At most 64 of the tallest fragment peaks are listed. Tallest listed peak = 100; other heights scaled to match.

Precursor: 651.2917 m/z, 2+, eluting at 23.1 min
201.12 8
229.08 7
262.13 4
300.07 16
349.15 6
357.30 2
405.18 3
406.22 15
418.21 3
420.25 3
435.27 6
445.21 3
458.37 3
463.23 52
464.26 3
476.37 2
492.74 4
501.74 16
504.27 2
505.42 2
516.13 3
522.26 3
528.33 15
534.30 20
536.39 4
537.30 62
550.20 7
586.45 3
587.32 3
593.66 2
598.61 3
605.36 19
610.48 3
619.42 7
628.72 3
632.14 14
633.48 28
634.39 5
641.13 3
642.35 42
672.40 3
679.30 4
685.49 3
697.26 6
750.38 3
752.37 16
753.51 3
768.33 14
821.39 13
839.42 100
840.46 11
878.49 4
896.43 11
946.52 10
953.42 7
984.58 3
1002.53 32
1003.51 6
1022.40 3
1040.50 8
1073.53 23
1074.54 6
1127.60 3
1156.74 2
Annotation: {"262.13": "y(2)", "349.15": "y(3)", "406.22": "y(4)", "534.30": "y(6)", "605.36": "y(7)", "752.37": "y(8)", "839.42": "y(9)", "420.25": "y(9)++", "1002.53": "y(10)", "501.74": "y(10)++", "1073.53": "y(11)", "537.30": "y(11)++", "229.08": "b(2)", "300.07": "b(3)", "550.20": "b(5)", "697.26": "b(6)", "768.33": "b(7)", "896.43": "b(9)", "953.42": "b(10)", "1040.50": "b(11)", "1127.60": "b(12)", "528.33": "y(11)-H2O++", "679.30": "b(6)-H2O", "750.38": "b(7)-H2O", "878.49": "b(9)-H2O", "1022.40": "b(11)-H2O", "201.12": "a(2)", "435.27": "a(4)", "522.26": "a(5)", "463.23": "y(5) or b(4)", "821.39": "b(8)-H2O or y(9)-H2O", "642.35": "parent-H2O++", "753.51": "y(8) isotope", "840.46": "y(9) isotope", "1003.51": "y(10) isotope", "1074.54": "y(11) isotope"}
Suggested sequence: DIAYSM[Oxidation]AAGGSSR
Est. probability: 0.99
Elemental formula: C52H84N16O21S | Precursor mass error: -2.2 ppm | Explained intensity: 82% | Bond coverage: 10 of 12 | Neutral mass: 1300.569 Da | Stretches of unproven order: D1-I2, A8-G9

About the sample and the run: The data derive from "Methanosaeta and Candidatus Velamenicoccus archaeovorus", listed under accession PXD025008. Sample conditions: run type: fraction series; organism: Methanosaeta and Candidatus Velamenicoccus archaeovorus (enrichment culture); material: cells; medium: methanogenic medium with limonene as carbon source; fraction: gel slice 10. Enzyme used for proteolysis: trypsin. Precursors were fragmented using CID; instrument: LTQ Orbitrap Velos. Fragments were measured at unit resolution, so match them within 0.5 m/z.